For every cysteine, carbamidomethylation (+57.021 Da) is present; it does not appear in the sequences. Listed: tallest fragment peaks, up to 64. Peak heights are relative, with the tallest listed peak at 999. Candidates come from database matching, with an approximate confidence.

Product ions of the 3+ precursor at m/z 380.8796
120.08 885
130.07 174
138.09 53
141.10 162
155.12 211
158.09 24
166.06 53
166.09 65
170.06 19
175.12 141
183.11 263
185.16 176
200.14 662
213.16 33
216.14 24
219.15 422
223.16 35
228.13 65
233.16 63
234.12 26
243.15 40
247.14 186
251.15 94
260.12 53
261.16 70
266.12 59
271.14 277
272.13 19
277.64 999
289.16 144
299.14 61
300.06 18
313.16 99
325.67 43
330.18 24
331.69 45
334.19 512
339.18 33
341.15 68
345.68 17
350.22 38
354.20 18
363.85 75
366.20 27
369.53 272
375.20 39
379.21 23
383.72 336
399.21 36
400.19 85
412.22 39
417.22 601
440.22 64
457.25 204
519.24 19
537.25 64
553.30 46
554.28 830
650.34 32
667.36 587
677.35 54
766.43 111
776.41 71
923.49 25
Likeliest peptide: NLFVIHQNR - 99%
Explained intensity: 75% | Bonds covered: 7 of 8 | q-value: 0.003 | Protein: Double-strand break repair protein MRE11 (MRE11, P49959) | Location: 212-220 | Organism: Homo sapiens | Neutral mass: 1139.617 Da | Peptide ends: one end was not made by the enzyme
Identified fragments:
277.64,y4 2+
120.08,Imm-F
554.28,y4
200.14,a2
417.22,y3
667.36,y5
334.19,y5 2+
219.15,int FV-CO
383.72,y6 2+
457.25,y7 2+
247.14,int FV
185.16,int VI-CO
289.16,y2
175.12,y1
766.43,y6
251.15,int IH
400.19,y3-NH3
261.16,int LF
228.13,b2
537.25,y4-NH3
233.16,int LF-CO
266.12,int HQ
325.67,y5-NH3 2+
375.20,b3
350.22,int VIH
399.21,y3-H2O
223.16,int IH-CO
213.16,int VI
650.34,y5-NH3
158.09,y1-NH3
379.21,int IHQ
272.13,y2-NH3
354.20,b6-NH3 2+

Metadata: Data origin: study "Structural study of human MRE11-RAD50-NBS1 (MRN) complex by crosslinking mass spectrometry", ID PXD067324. Sample: Homo sapiens. Experimental condition: material: purified recombinant MRN complex with ATM and DNA; strain: Expi293F (expression host); treatment: BS3 crosslinking with 80 bp dsDNA, ATP and ATM; extract: in-gel trypsin digest. Enzyme: trypsin. The instrument in this experiment was Orbitrap Exploris 480. Note that fragments of known charge are reported as if singly charged.